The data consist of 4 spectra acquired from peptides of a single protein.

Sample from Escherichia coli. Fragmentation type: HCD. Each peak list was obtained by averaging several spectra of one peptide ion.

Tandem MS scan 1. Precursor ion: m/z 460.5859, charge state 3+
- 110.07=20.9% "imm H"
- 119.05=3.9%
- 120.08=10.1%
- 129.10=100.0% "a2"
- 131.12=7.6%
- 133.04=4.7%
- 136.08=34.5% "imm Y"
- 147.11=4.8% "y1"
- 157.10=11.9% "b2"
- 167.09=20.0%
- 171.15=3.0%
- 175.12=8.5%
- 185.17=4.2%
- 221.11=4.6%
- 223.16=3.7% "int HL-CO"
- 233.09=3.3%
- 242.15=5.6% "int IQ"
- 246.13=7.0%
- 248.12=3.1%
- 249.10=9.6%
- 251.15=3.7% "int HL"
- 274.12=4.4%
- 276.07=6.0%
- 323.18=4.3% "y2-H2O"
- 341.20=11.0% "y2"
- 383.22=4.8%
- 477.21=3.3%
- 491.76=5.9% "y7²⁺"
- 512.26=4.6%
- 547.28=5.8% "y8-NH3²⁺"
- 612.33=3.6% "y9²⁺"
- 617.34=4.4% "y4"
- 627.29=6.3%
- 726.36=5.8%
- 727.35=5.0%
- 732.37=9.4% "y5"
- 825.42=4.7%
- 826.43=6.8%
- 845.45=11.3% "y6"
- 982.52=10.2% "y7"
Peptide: GVIQHLDYLH[+57.0215]K (prob. 99%)

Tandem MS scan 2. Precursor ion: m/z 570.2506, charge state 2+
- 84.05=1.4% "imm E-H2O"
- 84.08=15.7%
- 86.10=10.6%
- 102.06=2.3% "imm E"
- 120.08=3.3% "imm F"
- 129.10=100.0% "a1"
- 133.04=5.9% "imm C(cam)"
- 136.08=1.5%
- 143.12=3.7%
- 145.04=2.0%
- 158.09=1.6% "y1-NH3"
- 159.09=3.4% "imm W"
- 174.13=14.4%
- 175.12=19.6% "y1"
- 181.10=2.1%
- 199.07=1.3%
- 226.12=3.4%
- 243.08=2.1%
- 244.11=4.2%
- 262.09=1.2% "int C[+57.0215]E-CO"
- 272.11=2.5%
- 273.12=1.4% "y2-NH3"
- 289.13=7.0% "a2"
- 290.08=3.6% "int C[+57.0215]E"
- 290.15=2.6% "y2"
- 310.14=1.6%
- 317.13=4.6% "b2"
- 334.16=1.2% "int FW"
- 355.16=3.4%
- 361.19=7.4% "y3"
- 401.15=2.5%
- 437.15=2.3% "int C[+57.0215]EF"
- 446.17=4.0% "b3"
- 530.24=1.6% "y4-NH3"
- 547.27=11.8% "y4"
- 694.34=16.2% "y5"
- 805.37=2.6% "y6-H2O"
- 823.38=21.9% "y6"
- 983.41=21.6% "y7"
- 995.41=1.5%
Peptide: [+57.0215]-VC[+57.0215]EFWADR (prob. 99%)

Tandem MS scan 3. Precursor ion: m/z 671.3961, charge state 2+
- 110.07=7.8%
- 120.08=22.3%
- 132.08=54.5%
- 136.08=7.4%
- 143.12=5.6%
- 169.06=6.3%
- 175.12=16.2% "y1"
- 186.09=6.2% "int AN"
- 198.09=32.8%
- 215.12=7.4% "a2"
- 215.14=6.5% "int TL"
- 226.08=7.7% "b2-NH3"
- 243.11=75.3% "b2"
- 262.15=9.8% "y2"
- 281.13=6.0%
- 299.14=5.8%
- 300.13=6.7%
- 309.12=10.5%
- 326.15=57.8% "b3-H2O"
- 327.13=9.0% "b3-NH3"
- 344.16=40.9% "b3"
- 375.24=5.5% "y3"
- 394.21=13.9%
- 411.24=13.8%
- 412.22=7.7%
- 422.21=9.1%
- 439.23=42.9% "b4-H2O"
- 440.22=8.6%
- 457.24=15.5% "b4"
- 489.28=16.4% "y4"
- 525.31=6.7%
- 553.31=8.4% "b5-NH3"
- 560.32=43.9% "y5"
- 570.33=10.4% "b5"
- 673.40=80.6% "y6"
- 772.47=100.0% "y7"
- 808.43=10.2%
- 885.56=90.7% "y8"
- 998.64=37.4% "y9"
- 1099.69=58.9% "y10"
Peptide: [+57.0215]-GQTLLVIANLSR (prob. 99%)

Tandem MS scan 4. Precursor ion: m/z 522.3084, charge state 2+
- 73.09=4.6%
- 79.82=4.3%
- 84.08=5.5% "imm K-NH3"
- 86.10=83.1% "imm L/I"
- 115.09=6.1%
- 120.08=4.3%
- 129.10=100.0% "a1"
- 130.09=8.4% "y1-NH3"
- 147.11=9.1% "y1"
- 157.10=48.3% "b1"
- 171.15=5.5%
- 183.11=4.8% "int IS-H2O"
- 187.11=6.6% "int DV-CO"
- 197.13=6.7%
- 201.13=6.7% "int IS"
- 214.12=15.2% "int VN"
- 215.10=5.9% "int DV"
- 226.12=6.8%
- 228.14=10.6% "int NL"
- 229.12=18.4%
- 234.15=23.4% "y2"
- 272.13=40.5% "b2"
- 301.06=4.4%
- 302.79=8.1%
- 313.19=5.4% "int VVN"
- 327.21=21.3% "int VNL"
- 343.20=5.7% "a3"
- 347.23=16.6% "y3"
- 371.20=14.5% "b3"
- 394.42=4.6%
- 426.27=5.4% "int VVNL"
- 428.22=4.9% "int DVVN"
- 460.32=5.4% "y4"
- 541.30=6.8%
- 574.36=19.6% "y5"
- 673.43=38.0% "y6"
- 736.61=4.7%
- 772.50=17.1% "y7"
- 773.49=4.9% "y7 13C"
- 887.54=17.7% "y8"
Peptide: [+43.0058]-LDVVNLISK (prob. 99%)

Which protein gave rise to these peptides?
Trehalose-6-phosphate hydrolase (treC, P28904).

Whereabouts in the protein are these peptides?
GVIQHLDYLHK (34-44), VCEFWADR (185-192), LDVVNLISK (199-207), GQTLLVIANLSR (496-507).

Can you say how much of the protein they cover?
40 out of 551 residues (7%).